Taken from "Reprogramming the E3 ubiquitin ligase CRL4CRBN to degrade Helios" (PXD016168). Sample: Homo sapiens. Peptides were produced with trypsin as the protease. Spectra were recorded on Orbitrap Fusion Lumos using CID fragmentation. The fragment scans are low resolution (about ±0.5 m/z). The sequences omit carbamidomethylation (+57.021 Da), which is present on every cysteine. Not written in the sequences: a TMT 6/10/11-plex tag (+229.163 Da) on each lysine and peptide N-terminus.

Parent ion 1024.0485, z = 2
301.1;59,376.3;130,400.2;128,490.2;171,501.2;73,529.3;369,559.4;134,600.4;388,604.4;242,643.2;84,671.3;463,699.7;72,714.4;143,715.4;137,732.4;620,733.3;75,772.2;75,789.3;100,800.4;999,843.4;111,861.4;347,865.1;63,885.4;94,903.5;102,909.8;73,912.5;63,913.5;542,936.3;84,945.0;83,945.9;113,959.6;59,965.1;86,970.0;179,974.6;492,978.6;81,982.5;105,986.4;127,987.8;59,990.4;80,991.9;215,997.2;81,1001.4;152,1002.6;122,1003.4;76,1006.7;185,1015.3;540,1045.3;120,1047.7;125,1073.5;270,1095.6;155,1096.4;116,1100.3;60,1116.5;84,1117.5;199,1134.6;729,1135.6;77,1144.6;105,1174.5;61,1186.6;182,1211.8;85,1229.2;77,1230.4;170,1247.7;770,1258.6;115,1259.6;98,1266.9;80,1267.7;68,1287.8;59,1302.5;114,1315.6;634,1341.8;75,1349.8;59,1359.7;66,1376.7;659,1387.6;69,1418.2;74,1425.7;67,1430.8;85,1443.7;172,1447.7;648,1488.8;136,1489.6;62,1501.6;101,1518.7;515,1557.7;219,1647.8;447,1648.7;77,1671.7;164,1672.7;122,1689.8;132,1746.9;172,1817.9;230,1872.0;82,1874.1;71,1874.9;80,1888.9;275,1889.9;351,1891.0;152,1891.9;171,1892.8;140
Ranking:
  AVEAAELCLEQNNK, probability 0.99
PTMs: only the fixed ones
Error: +0.2 ppm
Matched intensity: 64%
Bonds covered: 13 of 13
Protein: Uroporphyrinogen-III synthase (Mgu, P10746)
Taxon: Homo sapiens
Neutral mass: 2046.082 Da
Stretches of unproven order: none
Annotated peaks: b6 at 800.4 | y8 at 1247.7 | y7 at 1134.6 | y9 at 1376.7 | y10 at 1447.7 | b10 at 1315.6 | y4 at 732.4 | b7 at 913.5 | p-18^2 at 1015.3 | y11 at 1518.7 | y6 at 974.6 | b5 at 671.3 | y12 at 1647.8 | b4 at 600.4 | b3 at 529.3 | y5 at 861.4 | b8 at 1073.5 | y3 at 604.4 | b12 at 1557.7 | y7-17 at 1117.5 | b9 at 1186.6 | y13 at 1746.9 | b11 at 1443.7 | y2 at 490.2 | b13 at 1671.7 | y4-18 at 714.4 | y1 at 376.3 | b2 at 400.2 | b13 isotope at 1672.7 | y5-18 at 843.4 | y7-18 at 1116.5 | y7 isotope at 1135.6 | y12 isotope at 1648.7 | y4 isotope at 733.3 | a3 at 501.2 | b11-18 at 1425.7 | y9-17 at 1359.7 | y13-18^2 at 865.1 | b1 at 301.1